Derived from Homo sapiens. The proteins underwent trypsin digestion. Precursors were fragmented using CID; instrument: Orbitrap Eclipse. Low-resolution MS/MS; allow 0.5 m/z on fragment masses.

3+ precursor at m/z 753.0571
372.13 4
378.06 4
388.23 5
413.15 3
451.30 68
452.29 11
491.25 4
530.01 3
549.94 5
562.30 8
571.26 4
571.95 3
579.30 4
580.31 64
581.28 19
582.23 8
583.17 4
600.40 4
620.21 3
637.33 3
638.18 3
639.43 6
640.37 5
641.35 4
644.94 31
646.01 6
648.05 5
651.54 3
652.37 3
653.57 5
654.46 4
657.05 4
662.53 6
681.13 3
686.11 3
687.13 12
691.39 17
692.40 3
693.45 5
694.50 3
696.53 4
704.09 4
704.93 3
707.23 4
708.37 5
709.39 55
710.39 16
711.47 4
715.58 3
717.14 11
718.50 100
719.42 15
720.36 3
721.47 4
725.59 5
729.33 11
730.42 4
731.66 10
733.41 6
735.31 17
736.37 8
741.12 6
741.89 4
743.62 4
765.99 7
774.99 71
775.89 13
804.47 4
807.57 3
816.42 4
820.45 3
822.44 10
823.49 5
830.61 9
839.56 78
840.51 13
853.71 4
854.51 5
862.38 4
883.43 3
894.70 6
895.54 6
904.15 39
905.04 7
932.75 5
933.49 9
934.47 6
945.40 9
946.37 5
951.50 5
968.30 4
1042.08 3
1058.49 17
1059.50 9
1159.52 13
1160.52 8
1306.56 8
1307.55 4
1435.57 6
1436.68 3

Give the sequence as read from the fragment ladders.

The neutral mass of the precursor (m/z 753.0571, 3+) is 2256.149 Da.

The y series is read from the C-terminus and starts from water plus a proton (19.018):
y1 451.30: +432.28 = K(+304.21)
y2 580.31: +129.01 = E
y3 709.39: +129.08 = E
y4 822.44: +113.05 = L/I
y5 951.50: +129.06 = E
How far from the last y ion to MH+? 1305.66 = an unassigned stretch

The b-ion series, read from the N-terminus, with a start of 1.007 (one proton):
b ion 729.33: +728.32 = an unassigned stretch
b ion 816.42: +87.09 = S
b ion 945.40: +128.98 = E
b ion 1058.49: +113.09 = L/I
b ion 1159.52: +101.03 = T
b ion 1306.56: +147.04 = possibly F, or M(+15.99)
b ion 1435.57: +129.01 = E

These singly charged ions give only part of the sequence: [728.32 Da]SELT[147.04 Da]ELEEK(tmtpro). Mass does not tell L from I, so L stands for either.

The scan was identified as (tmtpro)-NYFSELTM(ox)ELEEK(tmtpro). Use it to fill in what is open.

728.32: (tmtpro)-NYF, 728.382 by calculation
147.04: M(ox), 147.035 by calculation
Its calculated mass is 2256.148 Da, and the precursor gives 2256.149.

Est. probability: 99%
Fragment annotation:
- 451.30: y1
- 452.29: y1 13C
- 549.94: y6++
- 562.30: y2-H2O
- 580.31: y2
- 581.28: y2 13C
- 600.40: y7++
- 644.94: b8-H2O++
- 691.39: y3-H2O
- 709.39: y3
- 710.39: y3 13C
- 718.50: b9++
- 721.47: y9++
- 729.33: b3
- 730.42: b3 13C
- 774.99: b10++
- 804.47: y4-H2O
- 816.42: b4
- 822.44: y4
- 823.49: y4 13C
- 830.61: b11-H2O++
- 839.56: b11++
- 904.15: b12++
- 933.49: y5-H2O
- 945.40: b5
- 946.37: b5 13C
- 951.50: y5
- 1058.49: b6
- 1059.50: b6 13C
- 1159.52: b7
- 1160.52: b7 13C
- 1306.56: b8
- 1307.55: b8 13C
- 1435.57: b9
- 1436.68: b9 13C